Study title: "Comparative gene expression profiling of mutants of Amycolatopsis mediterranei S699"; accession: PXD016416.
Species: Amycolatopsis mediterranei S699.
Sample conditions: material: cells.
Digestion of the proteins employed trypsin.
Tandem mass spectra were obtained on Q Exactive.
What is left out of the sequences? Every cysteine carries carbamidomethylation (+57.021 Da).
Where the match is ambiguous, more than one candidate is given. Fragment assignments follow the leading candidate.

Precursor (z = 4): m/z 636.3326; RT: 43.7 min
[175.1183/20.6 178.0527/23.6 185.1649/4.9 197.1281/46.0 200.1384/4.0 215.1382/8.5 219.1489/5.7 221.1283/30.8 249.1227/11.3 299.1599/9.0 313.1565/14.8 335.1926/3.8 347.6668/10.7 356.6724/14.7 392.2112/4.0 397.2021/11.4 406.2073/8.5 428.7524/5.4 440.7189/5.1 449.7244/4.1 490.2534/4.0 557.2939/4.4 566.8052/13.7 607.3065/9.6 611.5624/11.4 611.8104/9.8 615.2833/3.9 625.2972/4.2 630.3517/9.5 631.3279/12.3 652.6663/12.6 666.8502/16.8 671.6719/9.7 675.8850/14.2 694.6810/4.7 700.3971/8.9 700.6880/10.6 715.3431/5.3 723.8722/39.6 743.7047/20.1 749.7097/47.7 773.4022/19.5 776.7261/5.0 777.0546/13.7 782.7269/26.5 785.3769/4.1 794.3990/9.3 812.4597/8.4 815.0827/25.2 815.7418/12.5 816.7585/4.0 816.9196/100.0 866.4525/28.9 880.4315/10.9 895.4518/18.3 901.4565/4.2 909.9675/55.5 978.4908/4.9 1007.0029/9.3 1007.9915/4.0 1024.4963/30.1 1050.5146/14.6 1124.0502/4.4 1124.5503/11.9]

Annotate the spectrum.
  175.1183 y(1)
  490.2534 y(4)
  700.3971 y(6)
  428.7524 y(7)^2
  566.8052 y(9)^2
  631.3279 y(10)^2
  666.8502 y(11)^2
  723.8722 y(12)^2
  773.4022 y(13)^2
  816.9196 y(14)^2
  866.4525 y(15)^2
  909.9675 y(16)^2
  978.4908 y(17)^2
  652.6663 y(17)^3
  1007.0029 y(18)^2
  671.6719 y(18)^3
  1050.5146 y(19)^2
  700.6880 y(19)^3
  1124.0502 y(20)^2
  749.7097 y(20)^3
  782.7269 y(21)^3
  815.0827 y(22)^3
  611.5624 y(22)^4
  197.1281 b(2)
  406.2073 b(8)^2
  715.3431 y(12)-17^2
  901.4565 y(16)-17^2
  397.2021 b(8)-18^2
  611.8104 y(22)^4 M+1

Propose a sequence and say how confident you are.
VPVFSGHSVSVNAEFERPLSVER, probability 99%